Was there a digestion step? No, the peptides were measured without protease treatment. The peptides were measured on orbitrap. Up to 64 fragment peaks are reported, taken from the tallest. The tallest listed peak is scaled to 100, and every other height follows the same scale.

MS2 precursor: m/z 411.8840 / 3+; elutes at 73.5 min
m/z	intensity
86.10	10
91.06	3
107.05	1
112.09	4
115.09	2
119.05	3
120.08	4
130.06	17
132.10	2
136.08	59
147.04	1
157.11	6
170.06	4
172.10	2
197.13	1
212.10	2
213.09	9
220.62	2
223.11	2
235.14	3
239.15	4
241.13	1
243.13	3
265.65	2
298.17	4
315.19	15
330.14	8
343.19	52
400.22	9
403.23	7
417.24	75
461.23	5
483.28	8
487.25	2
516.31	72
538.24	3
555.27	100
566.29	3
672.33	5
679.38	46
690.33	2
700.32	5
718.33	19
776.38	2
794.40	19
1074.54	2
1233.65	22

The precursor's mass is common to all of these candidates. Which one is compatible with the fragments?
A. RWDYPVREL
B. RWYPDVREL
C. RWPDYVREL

C, which is RWPDYVREL.

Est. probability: 99%
What each peak is: 132.10: y_1+; 417.24: y_3+; 516.31: y_4+; 679.38: y_5+; 794.40: y_6+; 343.19: b_2+; 172.10: b_2++; 220.62: b_3++; 555.27: b_4+; 718.33: b_5+; 487.25: b_7++; 243.13: y_2-H2O+; 400.22: y_3-NH3+; 538.24: b_4-NH3+; 700.32: b_5-H2O+; 315.19: a_2+; 690.33: a_5+; 213.09: internal PD; 86.10: imm. L/I; 112.09: imm. R-NH3; 136.08: imm. Y